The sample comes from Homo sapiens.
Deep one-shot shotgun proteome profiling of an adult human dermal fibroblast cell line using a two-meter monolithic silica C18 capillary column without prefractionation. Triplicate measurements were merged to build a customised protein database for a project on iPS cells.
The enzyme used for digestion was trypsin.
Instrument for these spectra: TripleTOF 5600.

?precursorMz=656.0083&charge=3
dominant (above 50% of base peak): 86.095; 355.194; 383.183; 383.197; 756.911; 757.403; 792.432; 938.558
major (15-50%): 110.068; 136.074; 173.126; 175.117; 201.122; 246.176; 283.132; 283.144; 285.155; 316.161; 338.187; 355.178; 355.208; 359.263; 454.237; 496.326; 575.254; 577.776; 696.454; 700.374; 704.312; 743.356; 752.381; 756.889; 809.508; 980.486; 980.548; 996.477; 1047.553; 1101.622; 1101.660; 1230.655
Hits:
  [-17.0265]-QTGLAPGQEYEISLHIVK: 0.90
Monoisotopic mass: 1965.0207 Da
Explained intensity: 46%
Source protein: Tenascin (TNC, P24821)
Species: Homo sapiens
Neutral mass: 1965.003 Da
Peaks accounted for:
immonium L/I: 86.095
immonium Y: 136.074
a4: 355.194
y3: 359.263
b4: 383.197
b5: 454.237
y4: 496.326
y13++: 756.911
y14++: 792.432
y7: 809.508
y8: 938.558
y9: 1101.622
y10: 1230.655